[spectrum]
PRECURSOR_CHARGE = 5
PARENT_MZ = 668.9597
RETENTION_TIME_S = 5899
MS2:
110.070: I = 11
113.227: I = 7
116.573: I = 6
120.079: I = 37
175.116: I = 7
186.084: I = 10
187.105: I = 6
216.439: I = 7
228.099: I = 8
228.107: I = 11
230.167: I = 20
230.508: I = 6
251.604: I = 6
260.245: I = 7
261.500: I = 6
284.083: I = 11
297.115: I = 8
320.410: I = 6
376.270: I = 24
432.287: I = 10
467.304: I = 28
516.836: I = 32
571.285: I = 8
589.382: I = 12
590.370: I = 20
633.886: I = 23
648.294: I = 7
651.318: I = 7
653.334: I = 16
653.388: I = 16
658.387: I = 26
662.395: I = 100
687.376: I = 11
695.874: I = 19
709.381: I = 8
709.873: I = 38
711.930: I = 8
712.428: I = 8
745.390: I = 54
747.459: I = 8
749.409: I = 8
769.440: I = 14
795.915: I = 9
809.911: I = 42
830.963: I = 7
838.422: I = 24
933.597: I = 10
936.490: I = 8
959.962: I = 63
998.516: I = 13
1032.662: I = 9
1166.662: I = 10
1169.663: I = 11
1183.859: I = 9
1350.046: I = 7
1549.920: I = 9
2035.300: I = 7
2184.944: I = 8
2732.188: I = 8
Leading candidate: (+229.16)-EAGLSWREFLAEGQDVGSFVAEK(+229.16)K(+229.16) (99%)
Molecular formula: C143[13C]12H241N34[15N]3O44
Calculated mass: 3339.8072 Da
Mass error: -13.5 ppm
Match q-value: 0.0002
Protein: Eukaryotic translation initiation factor 4 gamma 1 (Eif4g1, Q6NZJ6)
Location: 1398-1421
Protein's organism: Mus musculus
Identified fragments:
mz,ion
120.079,imm F
186.084,int(GQ)
230.167,tag ion
376.270,y1
467.304,y4^2+
516.836,y5^2+
571.285,b8-17^2+
590.370,y6^2+
633.886,y7^2+
653.334,b9^2+
653.388,y8-18^2+
662.395,y8^2+
687.376,b5
709.873,b10^2+
711.930,y9^2+
712.428,y9^2+ M+1
745.390,b11^2+
769.440,y10^2+
809.911,b12^2+
838.422,b13^2+
933.597,y4
959.962,b15^2+
1032.662,y5

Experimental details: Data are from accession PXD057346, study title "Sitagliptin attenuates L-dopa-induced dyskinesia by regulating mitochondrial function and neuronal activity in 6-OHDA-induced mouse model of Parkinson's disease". Species: Mus musculus. The enzyme used for digestion was trypsin. Fragmentation by HCD; spectra measured on Orbitrap Exploris 240.